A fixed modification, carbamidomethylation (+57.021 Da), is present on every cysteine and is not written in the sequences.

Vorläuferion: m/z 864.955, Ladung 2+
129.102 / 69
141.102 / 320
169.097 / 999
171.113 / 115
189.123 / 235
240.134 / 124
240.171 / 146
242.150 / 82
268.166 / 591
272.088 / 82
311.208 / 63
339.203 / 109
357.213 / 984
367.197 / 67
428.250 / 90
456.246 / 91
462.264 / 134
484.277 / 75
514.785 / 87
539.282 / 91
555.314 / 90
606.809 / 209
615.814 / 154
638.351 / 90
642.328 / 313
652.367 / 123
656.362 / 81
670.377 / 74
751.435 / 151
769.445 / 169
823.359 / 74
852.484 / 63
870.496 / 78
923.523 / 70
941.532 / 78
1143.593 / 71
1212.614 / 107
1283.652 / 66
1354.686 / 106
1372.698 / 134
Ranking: {"VPTSVATITASDSAAPAVA": 0.99}
Modifications: none; Calculated mass: 1727.8941 Da; Matched intensity: 76%; Observed mass: 1727.895 Da; Residues whose order the peaks leave open: V1-V5, S11-D12, S13-A14, P16-A17, V18-A19
Fragment assignments: internal AP-CO at 141.10 | internal AP at 169.10 | y2-H2O+ at 171.11 | y2+ at 189.12 | internal AAP at 240.13 | y3-H2O+ at 242.15 | internal PAV at 268.17 | y4-H2O+ at 339.20 | y4+ at 357.21 | b4-H2O+ at 367.20 | y5+ at 428.25 | internal PTSVA at 456.25 | b5+ at 484.28 | b6+ at 555.31 | b7-H2O+ at 638.35 | b7+ at 656.36 | b8-H2O+ at 751.44 | b8+ at 769.45 | b9-H2O+ at 852.48 | b9+ at 870.50 | b10-H2O+ at 923.52 | b10+ at 941.53 | b12+ at 1143.59 | b13-H2O+ at 1212.61 | b14-H2O+ at 1283.65 | b15-H2O+ at 1354.69 | b15+ at 1372.70

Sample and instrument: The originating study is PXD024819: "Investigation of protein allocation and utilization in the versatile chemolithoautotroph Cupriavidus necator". Sample organism: Cupriavidus necator H16. Experimental condition: strain: H16 (DSM 428); genome: GCA_000009285.2; material: whole cells; setting: chemostat steady state; medium: minimal medium, ammonium limitation (fructose carbon source); dilution rate: 0.20 per hour. The proteins underwent trypsin digestion. The instrument in this experiment was Q Exactive HF; ions were fragmented by HCD.